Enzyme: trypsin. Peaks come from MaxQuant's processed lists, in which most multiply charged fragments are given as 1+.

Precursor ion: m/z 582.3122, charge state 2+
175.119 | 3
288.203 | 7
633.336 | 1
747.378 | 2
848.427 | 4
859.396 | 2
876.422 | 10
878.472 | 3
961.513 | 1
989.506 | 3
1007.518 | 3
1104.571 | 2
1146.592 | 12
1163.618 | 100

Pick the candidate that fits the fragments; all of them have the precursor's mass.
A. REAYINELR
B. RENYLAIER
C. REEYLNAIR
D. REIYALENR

The answer is REAYINELR, option A. b and y ion matches: 8 for A, 5 for B, 6 for C and 5 for D.

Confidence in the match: 99%
Peak labels: 175.119 [y1], 288.203 [y2], 633.336 [b5], 747.378 [b6], 848.427 [a7], 859.396 [b7-NH3], 876.422 [b7], 878.472 [y7], 961.513 [a8], 989.506 [b8], 1007.518 [y8], 1163.618 [p]